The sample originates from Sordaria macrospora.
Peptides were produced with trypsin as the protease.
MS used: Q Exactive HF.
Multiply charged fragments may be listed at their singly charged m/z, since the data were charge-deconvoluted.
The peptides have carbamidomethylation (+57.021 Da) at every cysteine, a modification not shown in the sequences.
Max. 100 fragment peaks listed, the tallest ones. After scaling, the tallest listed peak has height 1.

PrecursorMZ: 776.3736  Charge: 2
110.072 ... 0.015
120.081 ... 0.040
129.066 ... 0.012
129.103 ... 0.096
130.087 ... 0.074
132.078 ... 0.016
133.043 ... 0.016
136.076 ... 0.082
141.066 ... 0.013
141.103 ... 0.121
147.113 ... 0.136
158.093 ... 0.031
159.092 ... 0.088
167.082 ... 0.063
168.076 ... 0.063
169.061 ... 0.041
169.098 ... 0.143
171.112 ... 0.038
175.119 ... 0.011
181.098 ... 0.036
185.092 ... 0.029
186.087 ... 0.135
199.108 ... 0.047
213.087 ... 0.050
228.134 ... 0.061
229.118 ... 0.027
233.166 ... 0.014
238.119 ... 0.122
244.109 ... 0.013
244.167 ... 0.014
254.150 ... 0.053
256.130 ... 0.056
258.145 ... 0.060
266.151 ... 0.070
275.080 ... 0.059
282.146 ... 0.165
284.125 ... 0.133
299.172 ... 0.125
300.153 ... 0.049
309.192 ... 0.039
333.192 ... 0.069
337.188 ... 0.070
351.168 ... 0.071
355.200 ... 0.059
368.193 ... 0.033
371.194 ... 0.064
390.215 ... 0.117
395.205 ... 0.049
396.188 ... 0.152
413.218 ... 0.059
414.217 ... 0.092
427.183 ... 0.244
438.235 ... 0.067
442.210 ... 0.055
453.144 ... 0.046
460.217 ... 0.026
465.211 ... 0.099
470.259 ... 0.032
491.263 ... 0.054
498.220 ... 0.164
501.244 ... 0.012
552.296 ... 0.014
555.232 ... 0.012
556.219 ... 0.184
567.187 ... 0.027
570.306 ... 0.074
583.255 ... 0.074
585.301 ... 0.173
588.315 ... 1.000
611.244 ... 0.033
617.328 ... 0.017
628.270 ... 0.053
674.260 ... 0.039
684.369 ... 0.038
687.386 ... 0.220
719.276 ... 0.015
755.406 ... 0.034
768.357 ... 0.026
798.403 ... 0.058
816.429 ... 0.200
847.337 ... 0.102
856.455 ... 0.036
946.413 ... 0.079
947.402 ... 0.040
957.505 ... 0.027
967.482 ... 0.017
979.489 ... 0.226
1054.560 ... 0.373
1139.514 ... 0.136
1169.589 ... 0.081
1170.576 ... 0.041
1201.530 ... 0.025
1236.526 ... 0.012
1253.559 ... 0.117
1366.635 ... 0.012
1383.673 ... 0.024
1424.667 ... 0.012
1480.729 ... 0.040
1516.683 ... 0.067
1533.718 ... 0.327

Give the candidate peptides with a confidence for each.
QGLNCYEVPTGWK, strong, 90%

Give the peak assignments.
y5 (588.32); y8 (979.49); y6 (687.39); y7 (816.43); b5-17 (556.22); b3-17 (282.15); b4-17 (396.19); y1 (147.11); y9 (1139.51); b2 (186.09); b3 (299.17); internal PTG-18 (238.12); y10 (1253.56); y3 (390.22); b7-18 (847.34); y1-18 (129.10); immonium W (159.09); immonium Y (136.08); b8-18 (946.41); y1-17 (130.09); y5-18 (570.31); y2 (333.19); b2-18 (168.08); internal LN (228.13); internal NC (275.08); internal VPTG (355.20); b4 (413.22); internal PTG (256.13); internal PTGW (442.21); y4 (491.26); b4-18 (395.21); internal PT (199.11); internal CYE (453.14); b2-17 (169.06); b8-17 (947.40); internal GL (171.11); internal PT-18 (181.10); a2 (158.09); internal EV (229.12); internal NCYE (567.19); b11-18 (1201.53); immonium C(cam) (133.04); b6-17 (719.28); internal GW (244.11); y11 (1366.64); b5-18 (555.23); y10-17 (1236.53)

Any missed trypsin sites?
No.

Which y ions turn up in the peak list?
y1, y2, y3, y4, y5, y6, y7, y8, y9, y10 and y11.

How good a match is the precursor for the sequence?
Theory gives m/z 776.3667; the error is then +8.9 ppm.